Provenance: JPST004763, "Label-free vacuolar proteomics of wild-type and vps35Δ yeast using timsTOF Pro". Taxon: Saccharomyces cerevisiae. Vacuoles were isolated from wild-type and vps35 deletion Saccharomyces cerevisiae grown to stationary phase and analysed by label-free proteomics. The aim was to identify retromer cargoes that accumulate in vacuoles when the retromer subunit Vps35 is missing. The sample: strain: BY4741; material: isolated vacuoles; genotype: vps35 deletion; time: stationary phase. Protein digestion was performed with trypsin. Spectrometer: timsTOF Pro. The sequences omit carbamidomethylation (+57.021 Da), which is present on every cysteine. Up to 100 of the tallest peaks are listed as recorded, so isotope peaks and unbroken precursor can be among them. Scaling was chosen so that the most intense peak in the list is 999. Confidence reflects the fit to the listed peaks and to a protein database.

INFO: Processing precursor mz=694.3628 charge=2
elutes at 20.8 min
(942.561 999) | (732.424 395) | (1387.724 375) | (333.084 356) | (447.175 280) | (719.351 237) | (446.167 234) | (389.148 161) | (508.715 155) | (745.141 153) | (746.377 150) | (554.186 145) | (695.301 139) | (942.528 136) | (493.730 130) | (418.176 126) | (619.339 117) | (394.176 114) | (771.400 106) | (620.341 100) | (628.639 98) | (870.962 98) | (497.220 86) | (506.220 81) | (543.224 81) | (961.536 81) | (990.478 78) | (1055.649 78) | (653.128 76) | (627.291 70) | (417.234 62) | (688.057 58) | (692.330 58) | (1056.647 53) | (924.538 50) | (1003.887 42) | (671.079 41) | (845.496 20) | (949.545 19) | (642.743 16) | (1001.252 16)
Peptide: GCDLPLLTETIR
How sure: high
Alternative assignments: none
Mods: only the fixed ones | Theoretical neutral mass: 1386.7177 Da | Error: -4.8 ppm | Explained intensity: 52% | Cleavages seen: 5 of 11 | Protein match: GPI mannosyltransferase 4 (SMP3, Q04174) | Species: Saccharomyces cerevisiae | Neutral mass: 1386.711 Da | Stretches of unproven order: G1-D3, T8-R12
Annotation: 333.084 [b3] | 389.148 [internal CDL] | 418.176 [a4] | 446.167 [b4] | 543.224 [b5] | 619.339 [y5] | 732.424 [y6] | 845.496 [y7] | 924.538 [y8-18] | 942.561 [y8] | 1055.649 [y9] | 1056.647 [y9 M+1] | 1387.724 [precursor]